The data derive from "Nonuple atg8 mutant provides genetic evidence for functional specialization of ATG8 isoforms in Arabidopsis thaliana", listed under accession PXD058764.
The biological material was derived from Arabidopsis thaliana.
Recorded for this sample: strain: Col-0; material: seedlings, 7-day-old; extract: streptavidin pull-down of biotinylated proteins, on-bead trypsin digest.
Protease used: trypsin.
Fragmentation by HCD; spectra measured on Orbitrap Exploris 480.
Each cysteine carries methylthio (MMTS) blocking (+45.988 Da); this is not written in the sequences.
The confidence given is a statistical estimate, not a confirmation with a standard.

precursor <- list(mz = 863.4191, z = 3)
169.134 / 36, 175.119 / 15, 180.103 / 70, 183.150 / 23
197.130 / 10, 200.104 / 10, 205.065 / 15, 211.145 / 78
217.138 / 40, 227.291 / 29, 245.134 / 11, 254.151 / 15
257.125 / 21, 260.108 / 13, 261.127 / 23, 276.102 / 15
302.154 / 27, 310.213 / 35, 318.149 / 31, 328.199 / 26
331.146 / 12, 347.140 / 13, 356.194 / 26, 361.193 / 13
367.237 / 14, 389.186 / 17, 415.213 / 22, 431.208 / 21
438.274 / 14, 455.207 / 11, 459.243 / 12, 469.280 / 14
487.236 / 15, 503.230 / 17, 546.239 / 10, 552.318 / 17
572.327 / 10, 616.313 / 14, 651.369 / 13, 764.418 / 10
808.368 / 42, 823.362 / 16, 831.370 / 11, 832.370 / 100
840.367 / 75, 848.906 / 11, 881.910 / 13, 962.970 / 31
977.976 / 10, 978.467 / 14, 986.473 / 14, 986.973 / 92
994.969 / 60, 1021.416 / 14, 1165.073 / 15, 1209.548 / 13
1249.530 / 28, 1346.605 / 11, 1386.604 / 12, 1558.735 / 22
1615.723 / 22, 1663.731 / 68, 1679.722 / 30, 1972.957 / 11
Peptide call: IM(+15.99)GAAGVPLVPGYHGHEQDIDHMK
P(correct): 0.90
Other contenders: none close
PTMs: oxidation on M2 | Elemental formula: C113H174N32O34S2 | Monoisotopic mass: 2587.2312 Da | Error: +1.7 ppm | Matched intensity: 38% | Bond coverage: 8 of 23 | Measured neutral mass: 2587.235 Da
Fragment ions:
y14^2 832.370
y17^2 986.973
y14 1663.731
int(VPL) 310.213
b3 318.149
b2 261.127
y3 415.213
int(GAAG) 257.125
b7-CH4SO 552.318
b4 389.186
y14-H2O^2 823.362
b3-CH4SO 254.151
int(M(+15.99)GA) 276.102
int(GVPL) 367.237
y17-NH3^2 978.467
b7 616.313
a4 361.193
int(M(+15.99)GAA) 347.140
y15^2 881.910
y11 1346.605
int(PGYH) 455.207
y17-H2O^2 977.976
int(GAA) 200.104
b2-CH4SO 197.130